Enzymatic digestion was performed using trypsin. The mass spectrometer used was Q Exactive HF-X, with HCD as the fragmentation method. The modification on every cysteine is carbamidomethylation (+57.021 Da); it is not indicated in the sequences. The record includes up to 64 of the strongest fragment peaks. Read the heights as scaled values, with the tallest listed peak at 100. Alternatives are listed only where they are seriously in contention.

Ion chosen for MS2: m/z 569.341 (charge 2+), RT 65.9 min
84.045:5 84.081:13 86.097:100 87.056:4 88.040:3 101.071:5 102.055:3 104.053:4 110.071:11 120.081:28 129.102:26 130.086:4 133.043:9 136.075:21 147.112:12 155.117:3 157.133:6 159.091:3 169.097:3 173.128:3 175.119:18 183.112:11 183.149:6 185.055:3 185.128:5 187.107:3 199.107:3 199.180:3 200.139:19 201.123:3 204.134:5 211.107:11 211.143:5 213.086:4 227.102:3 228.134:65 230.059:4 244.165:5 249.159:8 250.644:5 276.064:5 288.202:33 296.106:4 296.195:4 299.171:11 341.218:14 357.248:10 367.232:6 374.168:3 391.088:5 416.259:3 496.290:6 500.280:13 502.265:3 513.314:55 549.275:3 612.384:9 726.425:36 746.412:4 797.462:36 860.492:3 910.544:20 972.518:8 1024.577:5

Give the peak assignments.
y1 +R 175.12
y4 +GLA 416.26
y5 +P 513.31
y6 +V 612.38
y7 +N 726.43
y8 +A 797.46
y9 +L 910.54
b2 +IN 228.13
b3 +L 341.22
y5-NH3 496.29
b2-NH3 211.11
a2 200.14
int(LA-CO) 157.13
int(LA) 185.13
int(NLA) 299.17
int(VPGL) 367.23
imm(L/I) 86.10
imm(N) 87.06

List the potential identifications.
INLANVPGLAR
Posterior probability: 0.99
Alternatives: n/a

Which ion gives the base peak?
What appears at m/z 86.097 is imm(L/I), namely the immonium ion of leucine or isoleucine.